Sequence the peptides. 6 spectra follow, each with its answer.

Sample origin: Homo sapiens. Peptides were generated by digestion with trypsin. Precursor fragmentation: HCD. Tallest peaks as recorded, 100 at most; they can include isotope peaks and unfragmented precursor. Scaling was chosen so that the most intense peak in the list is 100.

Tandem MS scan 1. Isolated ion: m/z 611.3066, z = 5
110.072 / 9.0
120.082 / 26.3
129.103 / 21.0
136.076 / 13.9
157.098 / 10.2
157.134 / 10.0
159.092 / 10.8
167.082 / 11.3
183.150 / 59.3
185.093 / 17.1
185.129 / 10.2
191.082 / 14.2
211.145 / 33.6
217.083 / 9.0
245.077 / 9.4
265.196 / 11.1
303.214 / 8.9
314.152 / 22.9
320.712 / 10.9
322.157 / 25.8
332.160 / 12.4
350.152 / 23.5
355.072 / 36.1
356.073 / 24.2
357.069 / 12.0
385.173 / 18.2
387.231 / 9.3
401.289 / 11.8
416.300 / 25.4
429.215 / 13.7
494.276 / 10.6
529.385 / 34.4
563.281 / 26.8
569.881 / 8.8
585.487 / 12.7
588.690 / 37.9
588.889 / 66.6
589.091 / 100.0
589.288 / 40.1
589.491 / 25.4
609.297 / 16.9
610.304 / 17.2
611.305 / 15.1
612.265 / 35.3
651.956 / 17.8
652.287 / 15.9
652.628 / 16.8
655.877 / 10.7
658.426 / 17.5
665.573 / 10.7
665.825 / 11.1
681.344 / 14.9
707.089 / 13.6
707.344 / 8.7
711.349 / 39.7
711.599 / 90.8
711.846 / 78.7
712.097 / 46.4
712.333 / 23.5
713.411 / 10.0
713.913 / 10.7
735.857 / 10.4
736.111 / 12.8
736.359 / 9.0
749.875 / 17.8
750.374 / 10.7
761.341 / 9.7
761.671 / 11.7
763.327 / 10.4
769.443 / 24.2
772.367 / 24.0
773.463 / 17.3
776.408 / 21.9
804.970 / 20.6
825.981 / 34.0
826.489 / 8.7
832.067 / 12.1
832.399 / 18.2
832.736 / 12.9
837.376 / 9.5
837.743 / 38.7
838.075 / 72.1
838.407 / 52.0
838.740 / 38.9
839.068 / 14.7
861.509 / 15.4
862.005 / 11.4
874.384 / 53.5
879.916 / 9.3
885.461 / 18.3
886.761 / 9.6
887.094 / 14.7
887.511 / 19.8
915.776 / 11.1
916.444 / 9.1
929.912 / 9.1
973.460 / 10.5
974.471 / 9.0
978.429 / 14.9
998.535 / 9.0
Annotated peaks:
y2 +RK 303.214
y3 +I 416.300
y4 +L 529.385
y4(2+) 265.196
y5 +E 658.426
y6 +D 773.463
y6(2+) 387.231
y7 +N 887.511
y11(2+) 681.344
y12(2+) +H 749.875
y21(3+) 837.743
y22(3+) +F 886.761
y23(3+) +S 915.776
y25(5+) +PP 588.690
b2 +LP 211.145
y1-H2O 129.103
y5-H2O(2+) 320.712
a2 183.150
precursor(5+) 611.305
internal PSF-H2O 314.152
internal PSF 332.160
internal PPSF 429.215
immonium H 110.072
immonium F 120.082
y25(5+) 13C 588.889
y25(5+) 13C2 589.091
y25(5+) 13C3 589.288
y12(2+) 13C 750.374
y21(3+) 13C 838.075
y21(3+) 13C2 838.407
y21(3+) 13C3 838.740
y22(3+) 13C 887.094
Proposed peptides:
- LPPSFPGNKDELMQHMDEVNDELIRK: near certain
Precursor error: +5.6 ppm | Observed mass: 3051.497 Da | Order not shown by the fragments: P6-Q14, M16-V19, R25-K26

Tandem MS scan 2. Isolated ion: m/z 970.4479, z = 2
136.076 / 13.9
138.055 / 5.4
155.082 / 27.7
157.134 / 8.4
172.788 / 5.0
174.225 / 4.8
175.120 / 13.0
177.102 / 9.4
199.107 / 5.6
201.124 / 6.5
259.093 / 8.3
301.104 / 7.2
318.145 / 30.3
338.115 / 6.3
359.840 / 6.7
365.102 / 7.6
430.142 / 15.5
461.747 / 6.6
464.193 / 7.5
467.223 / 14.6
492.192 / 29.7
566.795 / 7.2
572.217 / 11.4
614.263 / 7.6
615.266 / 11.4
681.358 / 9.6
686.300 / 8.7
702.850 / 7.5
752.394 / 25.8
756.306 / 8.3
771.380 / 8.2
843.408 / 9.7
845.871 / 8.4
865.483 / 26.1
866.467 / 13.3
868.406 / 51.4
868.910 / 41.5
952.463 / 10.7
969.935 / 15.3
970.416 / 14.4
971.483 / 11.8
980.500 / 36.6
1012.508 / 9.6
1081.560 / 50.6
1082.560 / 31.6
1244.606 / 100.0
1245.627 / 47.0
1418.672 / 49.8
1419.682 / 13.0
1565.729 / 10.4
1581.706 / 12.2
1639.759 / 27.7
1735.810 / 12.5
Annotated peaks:
y1 +R 175.120
y3 +YE 467.223
y5 +TI 681.358
y6 +A 752.394
y7 +L 865.483
y8 +D 980.500
y9 +T 1081.560
y10 +Y 1244.606
internal PGY 318.145
immonium Y 136.076
y9 13C 1082.560
Proposed peptides:
- (+43.01)-GFPGYMYTDLATIYER: near certain
Precursor error: -0.5 ppm | Observed mass: 1938.881 Da | Order not shown by the fragments: G1-M6, T12-I13, Y14-E15

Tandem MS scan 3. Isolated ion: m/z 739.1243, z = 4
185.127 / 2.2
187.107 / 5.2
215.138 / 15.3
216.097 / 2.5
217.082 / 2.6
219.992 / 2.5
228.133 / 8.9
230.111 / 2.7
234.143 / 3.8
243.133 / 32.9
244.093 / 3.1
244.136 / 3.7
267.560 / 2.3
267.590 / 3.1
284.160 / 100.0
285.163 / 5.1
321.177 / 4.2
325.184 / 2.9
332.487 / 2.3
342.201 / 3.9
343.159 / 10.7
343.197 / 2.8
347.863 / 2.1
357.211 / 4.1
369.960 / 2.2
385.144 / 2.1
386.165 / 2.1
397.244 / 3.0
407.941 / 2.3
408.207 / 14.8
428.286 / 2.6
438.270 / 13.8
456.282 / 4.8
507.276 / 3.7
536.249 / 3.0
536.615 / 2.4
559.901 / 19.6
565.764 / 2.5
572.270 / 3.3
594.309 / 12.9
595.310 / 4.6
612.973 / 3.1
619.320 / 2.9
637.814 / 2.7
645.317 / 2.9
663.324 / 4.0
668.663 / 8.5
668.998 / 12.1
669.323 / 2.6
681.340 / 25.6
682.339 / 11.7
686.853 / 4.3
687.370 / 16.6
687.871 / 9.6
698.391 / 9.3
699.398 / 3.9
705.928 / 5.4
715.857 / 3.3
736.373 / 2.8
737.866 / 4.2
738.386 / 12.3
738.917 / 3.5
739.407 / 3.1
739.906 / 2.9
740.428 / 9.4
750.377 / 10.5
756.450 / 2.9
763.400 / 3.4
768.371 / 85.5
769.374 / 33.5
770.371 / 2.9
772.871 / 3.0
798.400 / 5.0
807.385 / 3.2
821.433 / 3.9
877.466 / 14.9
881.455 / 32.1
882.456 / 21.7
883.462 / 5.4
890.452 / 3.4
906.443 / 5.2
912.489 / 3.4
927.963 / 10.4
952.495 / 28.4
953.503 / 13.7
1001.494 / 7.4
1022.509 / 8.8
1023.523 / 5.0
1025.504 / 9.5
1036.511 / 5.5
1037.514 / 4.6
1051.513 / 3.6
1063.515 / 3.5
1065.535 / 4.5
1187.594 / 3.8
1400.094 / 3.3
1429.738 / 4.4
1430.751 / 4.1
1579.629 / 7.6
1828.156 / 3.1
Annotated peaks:
y2 +SK 234.143
y3 +S 321.177
y4 +S 408.207
y5 +V 507.276
y6 +S 594.309
y7 +S 681.340
y8 +S 768.371
y9 +L 881.455
y10 +A 952.495
b2 +IE 243.133
b3 +V 342.201
b14 1429.738
b21(2+) 1036.511
y7-H2O 663.324
y11-NH3 1063.515
b16-H2O(2+) 798.400
b19-H2O(2+) 927.963
a2 215.138
internal AL 185.127
internal SV 187.107
internal GGT 216.097
internal DT 217.082
internal VQ 228.133
internal TQ 230.111
internal QD 244.093
internal VQD 343.159
internal PSASTQ 572.270
b2 13C 244.136
y6 13C 595.310
y7 13C 682.339
y8 13C 769.374
y8 13C2 770.371
y9 13C 882.456
y9 13C2 883.462
y10 13C 953.503
b14 13C 1430.751
Proposed peptides:
- IEVQDTSGGTTALRPSASTQALSSSVSSSK picked at isotope +1: very likely
Observed mass: 2952.468 Da (M+1 peak) | Order not shown by the fragments: I1-E2, Q4-R14, P15-Q20, S29-K30

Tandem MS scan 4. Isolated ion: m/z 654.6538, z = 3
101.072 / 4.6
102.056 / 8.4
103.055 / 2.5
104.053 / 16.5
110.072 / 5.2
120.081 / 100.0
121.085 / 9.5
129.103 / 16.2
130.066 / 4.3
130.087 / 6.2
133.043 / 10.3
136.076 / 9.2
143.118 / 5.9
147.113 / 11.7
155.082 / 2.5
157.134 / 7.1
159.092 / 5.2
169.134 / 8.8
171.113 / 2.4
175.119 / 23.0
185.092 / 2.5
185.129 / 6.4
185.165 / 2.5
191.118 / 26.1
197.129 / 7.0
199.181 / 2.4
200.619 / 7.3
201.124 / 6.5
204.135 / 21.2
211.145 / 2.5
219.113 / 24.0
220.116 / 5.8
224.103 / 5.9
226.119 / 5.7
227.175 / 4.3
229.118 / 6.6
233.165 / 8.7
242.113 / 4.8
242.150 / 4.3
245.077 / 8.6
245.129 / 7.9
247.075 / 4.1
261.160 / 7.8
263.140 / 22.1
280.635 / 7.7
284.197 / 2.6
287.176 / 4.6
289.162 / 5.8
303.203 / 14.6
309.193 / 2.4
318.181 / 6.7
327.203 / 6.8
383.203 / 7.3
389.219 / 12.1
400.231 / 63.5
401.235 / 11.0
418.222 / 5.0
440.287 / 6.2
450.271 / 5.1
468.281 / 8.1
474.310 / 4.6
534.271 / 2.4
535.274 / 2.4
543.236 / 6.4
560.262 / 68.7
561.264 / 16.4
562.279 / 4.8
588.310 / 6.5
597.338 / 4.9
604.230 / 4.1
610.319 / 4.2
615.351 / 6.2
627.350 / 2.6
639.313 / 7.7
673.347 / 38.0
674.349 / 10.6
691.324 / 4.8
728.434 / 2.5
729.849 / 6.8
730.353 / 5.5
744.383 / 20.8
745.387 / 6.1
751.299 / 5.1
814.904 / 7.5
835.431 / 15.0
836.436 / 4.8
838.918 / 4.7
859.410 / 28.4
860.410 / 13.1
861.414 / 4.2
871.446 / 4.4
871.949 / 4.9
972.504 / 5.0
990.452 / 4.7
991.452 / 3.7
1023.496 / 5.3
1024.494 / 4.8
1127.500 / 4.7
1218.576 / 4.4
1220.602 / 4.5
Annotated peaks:
y1 +R 175.119
y3 +PQ 400.231
y3(2+) 200.619
y4 +C(+57.02) 560.262
y4(2+) 280.635
y5 +L 673.347
y6 +A 744.383
y7 +D 859.410
y8 +M 990.452
b2 +GP 155.082
b3 +S 242.113
b5 +LL 468.281
b6 +F 615.351
b7 +L 728.434
b9 +DE 972.504
b11 +MD 1218.576
y3-NH3 383.203
y4-NH3 543.236
b3-H2O 224.103
b5-H2O 450.271
b6-H2O 597.338
a5 440.287
internal AL-CO 157.134
internal PS 185.092
internal AL 185.129
internal LL-CO 199.181
internal SL 201.124
internal PQ 226.119
internal LL 227.175
internal LD 229.118
internal LF-CO 233.165
internal DE 245.077
internal MD 247.075
internal LF 261.160
immonium Q 101.072
immonium E 102.056
immonium M 104.053
immonium F 120.081
immonium C(cam) 133.043
immonium F 13C 121.085
y3 13C 401.235
y4 13C 561.264
y5 13C 674.349
y6 13C 745.387
y7 13C 860.410
y7 13C2 861.414
y8 13C 991.452
Proposed peptides:
- GPSLLFLDEMDALC(+57.02)PQR: near certain
Precursor error: +0.5 ppm | Observed mass: 1960.940 Da | Order not shown by the fragments: G1-P2, D8-E9, P15-Q16

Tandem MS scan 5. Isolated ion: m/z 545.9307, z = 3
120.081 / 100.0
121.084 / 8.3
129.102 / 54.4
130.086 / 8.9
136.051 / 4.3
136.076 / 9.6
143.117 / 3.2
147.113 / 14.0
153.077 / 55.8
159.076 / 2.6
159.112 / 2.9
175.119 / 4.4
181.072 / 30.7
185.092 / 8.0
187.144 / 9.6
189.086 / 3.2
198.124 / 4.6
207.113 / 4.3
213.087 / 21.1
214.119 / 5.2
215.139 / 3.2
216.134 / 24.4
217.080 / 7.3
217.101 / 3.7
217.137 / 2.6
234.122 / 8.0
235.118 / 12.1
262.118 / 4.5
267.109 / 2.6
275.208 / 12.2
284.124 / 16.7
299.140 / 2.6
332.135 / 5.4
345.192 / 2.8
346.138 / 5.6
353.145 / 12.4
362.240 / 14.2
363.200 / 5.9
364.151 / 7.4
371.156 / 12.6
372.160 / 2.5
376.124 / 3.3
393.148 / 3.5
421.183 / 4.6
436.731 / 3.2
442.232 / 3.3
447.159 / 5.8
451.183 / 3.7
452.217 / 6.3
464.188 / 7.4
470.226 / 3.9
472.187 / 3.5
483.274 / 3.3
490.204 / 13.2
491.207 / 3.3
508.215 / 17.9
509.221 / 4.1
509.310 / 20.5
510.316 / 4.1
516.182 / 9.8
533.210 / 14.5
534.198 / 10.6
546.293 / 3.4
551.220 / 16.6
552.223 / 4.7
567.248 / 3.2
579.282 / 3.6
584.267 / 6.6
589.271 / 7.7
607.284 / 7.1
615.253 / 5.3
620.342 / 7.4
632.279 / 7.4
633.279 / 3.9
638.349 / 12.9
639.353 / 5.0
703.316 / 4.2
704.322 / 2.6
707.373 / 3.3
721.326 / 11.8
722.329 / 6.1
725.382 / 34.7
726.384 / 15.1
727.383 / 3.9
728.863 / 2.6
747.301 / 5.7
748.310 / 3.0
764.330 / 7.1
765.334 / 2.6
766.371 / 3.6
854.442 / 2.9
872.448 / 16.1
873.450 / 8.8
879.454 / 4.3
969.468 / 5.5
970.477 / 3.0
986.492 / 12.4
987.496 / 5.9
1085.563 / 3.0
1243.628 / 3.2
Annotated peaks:
y1 +K 147.113
y2 +K 275.208
y3 +S 362.240
y4 +F 509.310
y5 +E 638.349
y6 +S 725.382
y7 +F 872.448
y7(2+) 436.731
y8 +N 986.492
y9 +V 1085.563
y11 +AS 1243.628
b1 +(+43.01)-H 181.072
b3 +PD 393.148
b4 +A 464.188
b5 +S 551.220
b7 +VN 764.330
y1-H2O 129.102
y1-NH3 130.086
y5-H2O 620.342
y6-H2O 707.373
y7-H2O 854.442
y8-NH3 969.468
b5-H2O 533.210
b5-H2O(2+) 267.109
b6-H2O 632.279
b7-NH3 747.301
a1 153.077
internal AS 159.076
internal PD-CO 185.092
internal SE-CO 189.086
internal SK-H2O 198.124
internal PD 213.087
internal VN 214.119
internal SK 216.134
internal SE 217.080
internal NF-CO 234.122
internal NF 262.118
internal PDA 284.124
internal FSK-H2O 345.192
internal FSE-H2O 346.138
internal FSK 363.200
internal FSE 364.151
internal PDAS 371.156
internal SEFS 451.183
internal PDASV 470.226
internal PDASVN 584.267
immonium F 120.081
immonium F 13C 121.084
internal SK 13C 217.137
internal PDAS 13C 372.160
y4 13C 510.316
b5 13C 552.223
b6-H2O 13C 633.279
y5 13C 639.353
y6 13C 726.384
y6 13C2 727.383
b7-NH3 13C 748.310
b7 13C 765.334
y7 13C 873.450
y8-NH3 13C 970.477
y8 13C 987.496
Proposed peptides:
- (+43.01)-HPDASVNFSEFSKK: near certain
Precursor error: +0.8 ppm | Observed mass: 1634.770 Da | Order not shown by the fragments: P2-D3

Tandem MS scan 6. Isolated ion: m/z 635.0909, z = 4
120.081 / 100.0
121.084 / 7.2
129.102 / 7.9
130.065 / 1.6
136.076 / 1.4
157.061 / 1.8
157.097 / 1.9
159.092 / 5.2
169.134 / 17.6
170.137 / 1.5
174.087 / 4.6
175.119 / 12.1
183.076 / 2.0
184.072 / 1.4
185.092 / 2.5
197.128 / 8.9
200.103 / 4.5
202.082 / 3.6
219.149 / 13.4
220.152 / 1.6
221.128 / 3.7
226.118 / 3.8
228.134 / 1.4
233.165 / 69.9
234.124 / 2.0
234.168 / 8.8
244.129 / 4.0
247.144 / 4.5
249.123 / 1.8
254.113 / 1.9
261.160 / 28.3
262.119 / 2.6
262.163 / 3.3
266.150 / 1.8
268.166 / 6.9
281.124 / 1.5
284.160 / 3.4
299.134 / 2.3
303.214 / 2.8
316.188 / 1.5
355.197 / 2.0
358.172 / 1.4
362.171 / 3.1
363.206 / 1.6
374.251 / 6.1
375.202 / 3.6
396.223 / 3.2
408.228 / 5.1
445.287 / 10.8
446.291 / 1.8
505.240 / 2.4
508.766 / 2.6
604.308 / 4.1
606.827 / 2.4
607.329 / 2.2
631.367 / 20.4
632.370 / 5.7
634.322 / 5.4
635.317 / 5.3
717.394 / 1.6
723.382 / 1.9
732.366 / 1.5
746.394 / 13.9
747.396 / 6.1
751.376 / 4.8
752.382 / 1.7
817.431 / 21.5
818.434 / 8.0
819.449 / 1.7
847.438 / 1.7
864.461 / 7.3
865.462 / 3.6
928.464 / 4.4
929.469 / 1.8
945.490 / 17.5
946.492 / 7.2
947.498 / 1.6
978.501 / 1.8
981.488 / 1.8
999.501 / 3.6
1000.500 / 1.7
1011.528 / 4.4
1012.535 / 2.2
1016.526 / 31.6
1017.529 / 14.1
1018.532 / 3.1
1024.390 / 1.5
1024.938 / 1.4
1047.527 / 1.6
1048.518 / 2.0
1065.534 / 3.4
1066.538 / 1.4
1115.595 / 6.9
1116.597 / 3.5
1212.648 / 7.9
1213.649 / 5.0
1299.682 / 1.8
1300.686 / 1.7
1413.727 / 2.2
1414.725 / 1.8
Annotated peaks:
y1 +R 175.119
y2 +K 303.214
y3 +A 374.251
y4 +A 445.287
y5 +W 631.367
y5(2+) 316.188
y6 +D 746.394
y7 +A 817.431
y8 +Q 945.490
y9 +A 1016.526
y9(2+) 508.766
y10 +V 1115.595
y11 +P 1212.648
y11(2+) 606.827
y12 +S 1299.682
y13 +N 1413.727
b2 +FL 261.160
b3 +F 408.228
b7 864.461
b8 +F 1011.528
y8-NH3 928.464
y9-NH3 999.501
b5-H2O 604.308
b7-NH3 847.438
a2 233.165
internal SP-CO 157.097
internal PV-CO 169.134
internal NS-CO 174.087
internal NS-H2O 184.072
internal SP 185.092
internal PV 197.128
internal AQ 200.103
internal NS 202.082
internal FV-CO 219.149
internal IN 228.134
internal NF-CO 234.124
internal DK 244.129
internal FV 247.144
internal NF 262.119
internal SPV-H2O 266.150
internal PVA 268.166
internal NSP-H2O 281.124
internal SPV 284.160
internal NSP 299.134
internal SPVA 355.197
internal DKN 358.172
internal FVD 362.171
internal NFI 375.202
internal PVAQ 396.223
internal DKNF 505.240
immonium F 120.081
immonium W 159.092
immonium F 13C 121.084
internal PV-CO 13C 170.137
internal FV-CO 13C 220.152
a2 13C 234.168
b2 13C 262.163
y4 13C 446.291
y11(2+) 13C 607.329
y5 13C 632.370
y6 13C 747.396
y7 13C 818.434
b7 13C 865.462
y8-NH3 13C 929.469
y8 13C 946.492
y8 13C2 947.498
y9-NH3 13C 1000.500
b8 13C 1012.535
y9 13C 1017.529
y9 13C2 1018.532
y10 13C 1116.597
y11 13C 1213.649
y12 13C 1300.686
y13 13C 1414.725
Proposed peptides:
- FLFVDKNFINSPVAQADWAAKR: near certain
Precursor error: +4.7 ppm | Observed mass: 2536.334 Da | Order not shown by the fragments: F1-L2, V4-N7